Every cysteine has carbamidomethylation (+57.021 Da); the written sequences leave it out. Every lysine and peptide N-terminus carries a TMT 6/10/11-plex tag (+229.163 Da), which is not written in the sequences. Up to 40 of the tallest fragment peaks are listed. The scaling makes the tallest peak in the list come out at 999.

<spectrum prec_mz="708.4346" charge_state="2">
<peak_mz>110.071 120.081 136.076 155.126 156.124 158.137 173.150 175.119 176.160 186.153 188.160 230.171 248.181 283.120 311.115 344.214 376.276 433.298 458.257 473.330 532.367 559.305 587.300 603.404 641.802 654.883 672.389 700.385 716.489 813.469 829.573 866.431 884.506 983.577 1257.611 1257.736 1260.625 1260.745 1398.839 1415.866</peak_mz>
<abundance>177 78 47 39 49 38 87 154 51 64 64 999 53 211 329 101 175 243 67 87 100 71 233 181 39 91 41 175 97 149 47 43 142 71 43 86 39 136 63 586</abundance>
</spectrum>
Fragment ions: 376.276 y1+, 433.298 y2+, 532.367 y3+, 603.404 y4+, 716.489 y5+, 829.573 y6+, 344.214 b1+, 458.257 b2+, 587.300 b3+, 700.385 b4+, 813.469 b5+, 884.506 b6+, 983.577 b7+, 559.305 a3+, 672.389 a4+, 1415.866 precursor+, 230.171 intact tag
First choice: NNELIAVGK 99%
Calculated monoisotopic mass: 1414.8550 Da
Precursor mass error: -0.2 ppm
Cleavages seen: 8 of 8
Protein: CCN family member 1 (CCN1, O00622)
Location: 195-203

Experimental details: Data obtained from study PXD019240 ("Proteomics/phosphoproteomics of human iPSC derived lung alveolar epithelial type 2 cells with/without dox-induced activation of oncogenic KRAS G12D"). The sample was sourced from Homo sapiens. Proteolytic enzyme: trypsin. Source instrument: Q Exactive HF-X. Fragment peaks have been charge-reduced to 1+ wherever their charge could be determined.